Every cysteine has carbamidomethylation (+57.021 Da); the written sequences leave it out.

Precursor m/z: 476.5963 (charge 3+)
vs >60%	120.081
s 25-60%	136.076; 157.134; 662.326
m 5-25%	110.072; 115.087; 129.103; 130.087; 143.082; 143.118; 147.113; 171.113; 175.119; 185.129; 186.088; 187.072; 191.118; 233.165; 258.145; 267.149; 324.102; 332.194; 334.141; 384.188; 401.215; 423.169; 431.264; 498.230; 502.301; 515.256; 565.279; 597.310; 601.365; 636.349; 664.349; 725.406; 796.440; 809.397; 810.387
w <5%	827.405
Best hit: KLYCVYVAVGQK
How sure: very high
Mods: only the fixed ones
Formula: C66H106N16O17S
Error: +2.0 ppm
Share of listed intensity explained: 35%
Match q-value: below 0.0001
Taxon: Neurospora crassa
Precursor neutral mass: 1426.767 Da
Order taken from the database: K1-C4, G10-Q11
Labelled peaks:
147.113 y1
332.194 y3
431.264 y4
502.301 y5
601.365 y6
565.279 b4
664.349 b5
827.405 b6
129.103 y1-H2O
130.087 y1-NH3
258.145 y2-NH3
809.397 b6-H2O
810.387 b6-NH3
423.169 int. YCV
136.076 imm Y

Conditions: Material from Neurospora crassa was analysed. Experimental condition: strain: FGSC 2489; genotype: wild type; medium: Vogel's salts, pre-grown on 2% sucrose; treatment: D-galacturonic acid + L-rhamnose; dose: 1 mM each; time: 2 minute. The proteins were cleaved with trypsin. Mass spectrometer: Q Exactive.